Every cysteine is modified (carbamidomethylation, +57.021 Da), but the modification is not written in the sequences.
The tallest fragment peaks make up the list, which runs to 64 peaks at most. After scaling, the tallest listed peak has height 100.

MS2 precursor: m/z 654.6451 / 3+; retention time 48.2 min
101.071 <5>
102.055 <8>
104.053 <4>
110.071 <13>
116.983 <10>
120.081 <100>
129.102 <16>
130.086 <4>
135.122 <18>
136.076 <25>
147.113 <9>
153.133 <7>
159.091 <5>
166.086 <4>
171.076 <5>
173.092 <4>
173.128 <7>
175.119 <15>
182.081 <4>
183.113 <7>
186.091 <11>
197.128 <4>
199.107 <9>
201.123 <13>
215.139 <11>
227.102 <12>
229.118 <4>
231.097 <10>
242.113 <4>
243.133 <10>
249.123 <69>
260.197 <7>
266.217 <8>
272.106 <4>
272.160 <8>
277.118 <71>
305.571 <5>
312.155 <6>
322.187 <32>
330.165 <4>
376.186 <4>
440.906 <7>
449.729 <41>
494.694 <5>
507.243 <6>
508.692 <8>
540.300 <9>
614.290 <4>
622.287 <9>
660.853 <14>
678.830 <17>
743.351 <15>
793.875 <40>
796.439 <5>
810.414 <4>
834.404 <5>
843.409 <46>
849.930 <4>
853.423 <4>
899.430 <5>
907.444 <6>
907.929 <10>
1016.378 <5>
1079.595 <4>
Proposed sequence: FEVTELTEDQRYEFR
Assignment confidence: firm
Calculated monoisotopic mass: 1960.9167 Da | Precursor error: -1.6 ppm | Share of listed intensity explained: 70% | Bonds covered: 11 of 14 | Taxon: Mus musculus | Precursor neutral mass: 1960.913 Da | Specificity: one end was not made by the enzyme | Stretches of unproven order: T7-E8, Q10-R11, Y12-E13
Assignments:
101.071,imm Q
102.055,imm E
120.081,imm F
136.076,imm Y
173.128,VT-CO internal
175.119,y1
183.113,VT-H2O internal
197.128,LT-H2O internal
201.123,VT internal
215.139,LT internal
229.118,EV internal
231.097,TE internal
243.133,EL internal
249.123,a2
277.118,b2
312.155,EVT-H2O internal
322.187,y2
330.165,EVT internal
376.186,b3
449.729,y6++
507.243,y7++
614.290,y4
622.287,y9++
678.830,y10++
743.351,y11++
793.875,y12++
834.404,y13-H2O++
843.409,y13++
907.929,y14++

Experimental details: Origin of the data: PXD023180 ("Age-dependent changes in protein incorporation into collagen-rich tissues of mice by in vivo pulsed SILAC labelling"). The sample comes from Mus musculus. Sample details: treatment: pulsed SILAC heavy lysine diet. For digestion, trypsin was used. Fragmented by HCD.